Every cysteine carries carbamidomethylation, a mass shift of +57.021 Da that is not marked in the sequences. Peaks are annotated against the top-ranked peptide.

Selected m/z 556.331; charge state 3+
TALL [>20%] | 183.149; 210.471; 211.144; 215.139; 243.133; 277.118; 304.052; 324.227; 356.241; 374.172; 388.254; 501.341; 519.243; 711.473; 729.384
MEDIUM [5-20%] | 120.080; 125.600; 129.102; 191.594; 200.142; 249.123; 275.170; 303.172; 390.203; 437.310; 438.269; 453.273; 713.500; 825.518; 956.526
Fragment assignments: y(2) at 275.170, y(3) at 388.254, y(4) at 501.341, y(6) at 711.473, y(6)(2+) at 356.241, y(7) at 825.518, b(2) at 243.133, b(3) at 390.203, b(4) at 519.243, b(6) at 729.384, y(1)-H2O at 129.102, a(2) at 215.139, int PL-CO at 183.149, int PL at 211.144, int EF-CO at 249.123, int EF at 277.118, int PLL at 324.227, int FEP at 374.172, int PLLL at 437.310, int PLLN at 438.269, int EPLL at 453.273, immonium F at 120.080
Putative peptide: LEFEPLLNPLLLQK
Confidence in the match: 99%
Other possibilities: n/a
Molecular formula: C80H131N17O21 | Monoisotopic mass: 1665.9705 Da | Matched intensity: 77% | Bonds covered: 9 of 13 | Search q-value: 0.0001 | Species: Toxoplasma gondii | Precursor neutral mass: 1665.971 Da | Order taken from the database: L1-E2, P5-L6, P9-L10, Q13-K14

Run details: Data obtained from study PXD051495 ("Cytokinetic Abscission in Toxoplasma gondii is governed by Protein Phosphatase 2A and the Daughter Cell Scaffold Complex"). The sample derives from Toxoplasma gondii. The protein sample was treated with trypsin for digestion. MS instrument: Q Exactive HF.